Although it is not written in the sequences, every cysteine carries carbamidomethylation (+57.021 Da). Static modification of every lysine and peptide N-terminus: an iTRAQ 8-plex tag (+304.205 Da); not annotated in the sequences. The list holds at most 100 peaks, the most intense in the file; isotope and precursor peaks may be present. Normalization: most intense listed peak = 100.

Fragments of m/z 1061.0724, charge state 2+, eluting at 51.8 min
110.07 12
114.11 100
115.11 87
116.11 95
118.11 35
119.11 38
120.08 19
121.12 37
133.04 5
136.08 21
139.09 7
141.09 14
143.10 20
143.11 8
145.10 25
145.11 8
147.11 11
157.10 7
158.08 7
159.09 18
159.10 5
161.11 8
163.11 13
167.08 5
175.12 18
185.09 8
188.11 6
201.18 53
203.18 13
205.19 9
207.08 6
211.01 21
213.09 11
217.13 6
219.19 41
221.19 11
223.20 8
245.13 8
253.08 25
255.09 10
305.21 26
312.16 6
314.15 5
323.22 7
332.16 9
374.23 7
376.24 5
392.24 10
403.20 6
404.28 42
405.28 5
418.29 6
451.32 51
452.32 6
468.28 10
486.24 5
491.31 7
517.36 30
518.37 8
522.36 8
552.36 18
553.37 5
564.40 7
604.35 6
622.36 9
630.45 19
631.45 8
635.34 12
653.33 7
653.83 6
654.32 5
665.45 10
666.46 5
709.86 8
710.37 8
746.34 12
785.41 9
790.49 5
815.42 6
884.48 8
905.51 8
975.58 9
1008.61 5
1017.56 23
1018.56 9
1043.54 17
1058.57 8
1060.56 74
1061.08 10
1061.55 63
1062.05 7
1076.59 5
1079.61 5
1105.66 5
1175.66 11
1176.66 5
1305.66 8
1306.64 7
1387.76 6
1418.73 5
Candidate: SVMYVAEDATWLK
P(correct): 0.80
Alternative assignments: n/a
Measured neutral mass: 2120.130 Da
Annotated peaks: 451.32: y1; 564.40: y2; 392.24: b1; 491.31: b2; 622.36: b3; 785.41: b4; 884.48: b5; 1061.08: prec++; 136.08: immonium Y; 159.09: immonium W; 114.11: tag reporter; 115.11: tag reporter; 116.11: tag reporter; 118.11: tag reporter; 119.11: tag reporter; 121.12: tag reporter; 452.32: y1 M+1

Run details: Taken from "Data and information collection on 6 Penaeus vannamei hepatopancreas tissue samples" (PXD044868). Material from Penaeus vannamei was analysed. Conditions of this sample: material: hepatopancreas; treatment: white spot syndrome virus infection; time: 12 h post infection. Protein digestion was performed with trypsin. MS used: Q Exactive HF.